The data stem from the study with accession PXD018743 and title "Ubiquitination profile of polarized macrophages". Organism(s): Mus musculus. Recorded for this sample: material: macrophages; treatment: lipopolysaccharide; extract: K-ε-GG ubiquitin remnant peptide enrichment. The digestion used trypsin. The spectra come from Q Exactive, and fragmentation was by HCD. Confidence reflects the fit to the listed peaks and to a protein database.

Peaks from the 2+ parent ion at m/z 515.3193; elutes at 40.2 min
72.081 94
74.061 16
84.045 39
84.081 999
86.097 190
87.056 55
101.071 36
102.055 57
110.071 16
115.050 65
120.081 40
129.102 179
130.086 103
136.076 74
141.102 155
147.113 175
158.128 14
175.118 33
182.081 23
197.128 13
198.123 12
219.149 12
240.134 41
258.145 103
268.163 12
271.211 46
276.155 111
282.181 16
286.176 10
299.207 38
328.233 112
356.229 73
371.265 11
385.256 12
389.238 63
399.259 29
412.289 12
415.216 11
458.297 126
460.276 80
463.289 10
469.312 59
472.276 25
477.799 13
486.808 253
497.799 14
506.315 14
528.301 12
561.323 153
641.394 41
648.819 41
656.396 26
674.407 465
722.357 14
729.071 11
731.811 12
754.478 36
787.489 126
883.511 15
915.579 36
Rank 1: K(gg)LLTALEK
ID confidence: fair
Alternatives: K(gg)IITALEK (speculative)
Observed mass: 1028.624 Da
Fragment annotation for the first candidate:
- 74.061: imm(T)
- 84.045: imm(E-H2O)
- 84.081: imm(K-NH3)
- 86.097: imm(L/I)
- 102.055: imm(E)
- 129.102: y1-H2O
- 130.086: y1-NH3
- 147.113: y1
- 258.145: y2-H2O
- 268.163: int(LTA-H2O)
- 276.155: y2
- 286.176: int(LTA)
- 328.233: a2
- 356.229: b2
- 389.238: y3
- 399.259: int(LLTA)
- 415.216: int(TALE)
- 460.276: y4
- 469.312: b3
- 506.315: precursor-H2O²⁺
- 561.323: y5
- 641.394: b5
- 656.396: y6-H2O
- 674.407: y6
- 754.478: b6
- 787.489: y7